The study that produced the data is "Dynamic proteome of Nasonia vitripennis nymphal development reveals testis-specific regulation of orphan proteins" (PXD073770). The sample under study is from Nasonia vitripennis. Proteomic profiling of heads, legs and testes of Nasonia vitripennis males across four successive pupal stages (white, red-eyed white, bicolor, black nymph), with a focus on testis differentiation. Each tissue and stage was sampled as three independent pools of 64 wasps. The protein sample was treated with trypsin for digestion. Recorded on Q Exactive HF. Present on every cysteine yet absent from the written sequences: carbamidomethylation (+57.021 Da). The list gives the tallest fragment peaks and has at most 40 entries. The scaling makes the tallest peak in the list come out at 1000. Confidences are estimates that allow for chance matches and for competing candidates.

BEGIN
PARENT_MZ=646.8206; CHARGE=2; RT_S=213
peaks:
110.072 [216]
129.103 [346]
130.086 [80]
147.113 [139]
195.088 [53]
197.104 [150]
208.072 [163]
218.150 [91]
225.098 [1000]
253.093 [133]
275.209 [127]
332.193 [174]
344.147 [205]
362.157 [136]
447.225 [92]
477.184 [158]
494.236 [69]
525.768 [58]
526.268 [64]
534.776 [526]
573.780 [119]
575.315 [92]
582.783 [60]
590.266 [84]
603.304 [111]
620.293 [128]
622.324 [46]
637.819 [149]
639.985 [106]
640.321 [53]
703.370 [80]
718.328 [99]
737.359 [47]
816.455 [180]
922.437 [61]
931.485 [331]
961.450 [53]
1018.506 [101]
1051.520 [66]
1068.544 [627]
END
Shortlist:
* SHHDIQKDNAK - confident
PTMs: none; Elemental formula: C53H85N19O19; Calculated mass: 1291.6269 Da; Mass error: -0.2 ppm; Share of listed intensity explained: 84%; Cleavages seen: 10 of 10; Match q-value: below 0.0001; Precursor neutral mass: 1291.627 Da
Peak assignments: b2 225.098, y9 1068.544, y9 2+ 534.776, y1-H2O 129.103, y8 931.485, immonium H 110.072, b3-H2O 344.147, y7 816.455, y3 332.193, b4 477.184, a2 197.104, precursor-H2O 2+ 637.819, y1 147.113, b3 362.157, int. HD 253.093, y10 2+ 603.304, b6 718.328, y4 447.225, y5 575.315, y2 218.150, b5 590.266, y1-NH3 130.086, y6 703.370, int. HDIQ 494.236, y9-NH3 1051.520, y9-NH3 2+ 526.268, y9-H2O 2+ 525.768, b8 961.450